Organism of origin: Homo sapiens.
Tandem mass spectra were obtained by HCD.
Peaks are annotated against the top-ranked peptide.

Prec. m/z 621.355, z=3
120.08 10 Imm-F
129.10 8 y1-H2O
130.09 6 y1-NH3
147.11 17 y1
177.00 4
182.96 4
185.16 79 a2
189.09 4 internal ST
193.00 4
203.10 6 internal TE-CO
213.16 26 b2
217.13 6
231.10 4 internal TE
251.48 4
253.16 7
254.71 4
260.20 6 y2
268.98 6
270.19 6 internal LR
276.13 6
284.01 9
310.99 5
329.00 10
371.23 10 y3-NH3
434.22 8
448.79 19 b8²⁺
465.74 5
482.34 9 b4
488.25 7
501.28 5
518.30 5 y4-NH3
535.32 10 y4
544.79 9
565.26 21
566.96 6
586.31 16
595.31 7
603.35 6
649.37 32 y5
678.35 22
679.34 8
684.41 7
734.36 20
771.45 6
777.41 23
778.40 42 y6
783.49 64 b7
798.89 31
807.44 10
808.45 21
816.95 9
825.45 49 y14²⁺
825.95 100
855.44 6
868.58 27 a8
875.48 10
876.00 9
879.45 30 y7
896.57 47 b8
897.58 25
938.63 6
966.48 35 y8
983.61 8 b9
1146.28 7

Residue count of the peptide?
Peptide length = 16 residues.

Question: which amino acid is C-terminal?
K = lysine.

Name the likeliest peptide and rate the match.
LVLRPFGLSTENFQIK
Confidence: very strong, 99%
Lower-ranked matches: none

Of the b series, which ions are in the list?
b2, b4, b7, b8 and b9.

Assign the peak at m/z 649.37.
That peak, m/z 649.37, is y5: the last 5 residues (NFQIK), charge 1+.

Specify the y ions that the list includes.
y1, y2, y4, y5, y6, y7, y8 and y14.